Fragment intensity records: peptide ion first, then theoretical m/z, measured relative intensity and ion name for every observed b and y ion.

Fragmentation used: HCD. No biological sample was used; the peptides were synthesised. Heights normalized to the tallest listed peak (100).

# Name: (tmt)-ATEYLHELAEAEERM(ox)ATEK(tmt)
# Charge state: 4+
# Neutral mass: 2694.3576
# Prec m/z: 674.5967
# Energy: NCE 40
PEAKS
301.21:6 = b1
376.28:21 = y1
402.26:6 = b2
472.76:32 = b6++
490.77:1 = y6++
505.32:11 = y2
531.30:58 = b3
537.28:38 = b7++
555.29:3 = y7++
593.82:10 = b8++
606.37:10 = y3
619.82:1 = y8++
629.34:7 = b9++
655.33:3 = y9++
677.40:11 = y4
693.86:6 = b10++
694.36:96 = b4
719.86:2 = y10++
729.38:3 = b11++
755.37:6 = y11++
793.90:2 = b12++
807.45:100 = b5
811.92:6 = y12++
824.44:2 = y5
858.42:2 = b13++
876.44:7 = y13++
944.50:3 = b6
1073.55:2 = b7

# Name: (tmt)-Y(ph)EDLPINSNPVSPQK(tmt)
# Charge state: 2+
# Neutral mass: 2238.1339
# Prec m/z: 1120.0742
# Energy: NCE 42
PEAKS
376.28:36 = y1
473.20:16 = b1
504.33:7 = y2
601.39:53 = y3
602.24:12 = b2
688.42:30 = y4
717.27:100 = b3
787.49:3 = y5
830.35:34 = b4
884.54:18 = y6
927.41:6 = b5
1040.49:7 = b6
1085.62:2 = y8
1154.53:3 = b7
1355.61:4 = b9
1409.80:2 = y11

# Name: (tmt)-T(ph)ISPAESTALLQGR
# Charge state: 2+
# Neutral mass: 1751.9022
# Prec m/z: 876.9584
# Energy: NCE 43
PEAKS
175.12:100 = y1
232.14:46 = y2
360.20:42 = y3
411.18:55 = b1
473.28:46 = y4
586.37:30 = y5
611.30:15 = b3
657.40:39 = y6
758.45:21 = y7
779.39:20 = b5
845.48:72 = y8
908.43:6 = b6
974.53:21 = y9
1045.56:27 = y10
1142.62:73 = y11
1229.65:51 = y12
1342.73:28 = y13

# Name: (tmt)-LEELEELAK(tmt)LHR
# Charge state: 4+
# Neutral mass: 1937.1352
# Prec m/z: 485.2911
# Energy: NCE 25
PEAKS
175.12:5 = y1
285.19:2 = y5+++
312.18:3 = y2
322.89:5 = y6+++
343.25:5 = b1
365.90:7 = y7+++
391.76:11 = y4++
408.91:9 = y8+++
425.26:4 = y3
427.28:48 = y5++
446.61:8 = y9+++
472.30:17 = b2
483.82:54 = y6++
548.35:100 = y7++
588.68:1 = b11+++
601.34:85 = b3
612.87:85 = y8++
669.41:9 = y9++
714.42:46 = b4
733.93:1 = y10++
757.45:2 = b9++
843.47:19 = b5
972.51:15 = b6

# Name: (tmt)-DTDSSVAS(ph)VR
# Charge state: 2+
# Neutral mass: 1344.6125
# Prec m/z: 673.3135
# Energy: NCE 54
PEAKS
175.12:100 = y1
274.19:16 = y2
345.20:46 = b1
446.24:15 = b2
561.27:76 = b3
648.30:28 = b4
735.34:16 = b5

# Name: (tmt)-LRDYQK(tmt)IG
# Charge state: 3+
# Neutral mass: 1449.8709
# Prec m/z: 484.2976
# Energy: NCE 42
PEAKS
189.12:29 = y2
250.18:19 = b2++
307.69:100 = b3++
343.25:40 = b1
453.26:17 = b5++
546.38:60 = y3
554.82:38 = y7++
614.38:31 = b3
631.88:10 = b6++
674.44:24 = y4
777.45:29 = b4
837.50:12 = y5
905.50:45 = b5
952.53:19 = y6

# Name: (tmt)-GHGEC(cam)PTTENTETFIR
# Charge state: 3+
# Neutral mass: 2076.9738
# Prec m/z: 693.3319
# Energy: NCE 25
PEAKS
175.12:16 = y1
212.63:2 = b2++
241.14:4 = b3++
287.19:2 = b1
288.20:6 = y2
305.66:21 = b4++
385.68:100 = b5++
424.25:17 = b2
434.20:9 = b6++
435.27:9 = y3
440.73:1 = y7++
481.27:9 = b3
484.73:33 = b7++
535.25:8 = b8++
536.32:18 = y4
599.77:10 = b9++
610.31:60 = b4
654.83:33 = y11++
656.79:8 = b10++
665.36:23 = y5
707.32:5 = b11++
734.84:7 = y12++
766.41:27 = y6
770.35:78 = b5
771.84:2 = b12++
822.36:2 = b13++
880.45:46 = y7
896.40:2 = y15++
968.45:7 = b7
1009.49:36 = y8
1069.49:2 = b8
1110.54:39 = y9
1198.54:2 = b9
1211.59:10 = y10
1308.64:21 = y11

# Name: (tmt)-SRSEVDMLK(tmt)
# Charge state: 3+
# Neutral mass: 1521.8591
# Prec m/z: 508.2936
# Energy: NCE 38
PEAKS
237.16:6 = b2++
280.67:4 = b3++
345.19:20 = b4++
376.28:67 = y1
394.73:4 = b5++
452.24:100 = b6++
489.36:40 = y2
517.76:12 = b7++
574.30:6 = b8++
620.40:39 = y3
689.38:3 = b4
735.43:16 = y4
834.50:6 = y5
903.47:11 = b6
1034.51:4 = b7
1050.57:2 = y7
1147.60:3 = b8

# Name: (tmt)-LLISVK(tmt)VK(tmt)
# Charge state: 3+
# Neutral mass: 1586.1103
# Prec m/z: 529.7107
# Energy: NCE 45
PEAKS
343.25:100 = b1
376.28:95 = y1
456.34:78 = b2
466.34:5 = y4++
475.34:43 = y2
509.85:21 = y5++
556.89:10 = b6++
566.40:17 = y6++
569.42:36 = b3
622.94:24 = y7++
656.45:42 = b4
755.52:14 = b5
832.60:12 = y3
931.67:7 = y4
1018.70:21 = y5
1131.79:6 = y6

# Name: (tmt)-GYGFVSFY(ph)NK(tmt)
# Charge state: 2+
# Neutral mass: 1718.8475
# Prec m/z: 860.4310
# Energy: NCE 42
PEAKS
287.19:93 = b1
376.28:63 = y1
450.26:50 = b2
490.32:35 = y2
507.28:90 = b3
654.34:100 = b4
733.35:14 = y3
753.41:42 = b5
840.45:30 = b6
880.42:9 = y4
967.45:17 = y5
987.51:11 = b7
1066.52:5 = y6
1213.59:1 = y7
1230.54:3 = b8
1270.61:3 = y8
1344.59:2 = b9

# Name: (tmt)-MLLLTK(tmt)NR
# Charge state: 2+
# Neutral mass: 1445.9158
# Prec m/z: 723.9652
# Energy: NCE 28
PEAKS
175.12:75 = y1
361.21:100 = b1
474.29:86 = b2
579.89:17 = b6++
587.38:69 = b3
636.91:31 = b7++
646.42:46 = y3
700.46:33 = b4
747.47:37 = y4
801.51:22 = b5
860.55:51 = y5
973.64:56 = y6
1086.72:86 = y7
1272.81:86 = b7

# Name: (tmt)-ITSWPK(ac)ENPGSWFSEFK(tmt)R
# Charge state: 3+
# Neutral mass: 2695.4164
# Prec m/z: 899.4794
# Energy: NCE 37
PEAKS
175.12:28 = y1
266.69:3 = y2++
340.23:12 = y3++
343.25:63 = b1
404.75:3 = y4++
444.30:39 = b2
448.26:5 = y5++
492.79:2 = b6++
521.80:5 = y6++
531.33:79 = b3
557.31:2 = b7++
614.33:2 = b8++
614.84:10 = y7++
658.35:7 = y8++
679.45:11 = y3
686.86:3 = y9++
717.41:100 = b4
734.89:4 = b11++
735.39:72 = y10++
792.41:26 = y11++
808.49:4 = y4
856.93:7 = y12++
895.52:17 = y5
941.99:6 = y13++
984.57:14 = b6
990.51:56 = y14++
1042.59:18 = y6
1083.55:5 = y15++
1113.61:16 = b7
1127.07:5 = y16++
1177.59:13 = y17++
1227.66:19 = b8
1228.67:20 = y7
1261.66:5 = b17++
1315.70:10 = y8
1372.72:8 = y9
1469.77:27 = y10
1583.82:6 = y11
1712.86:3 = y12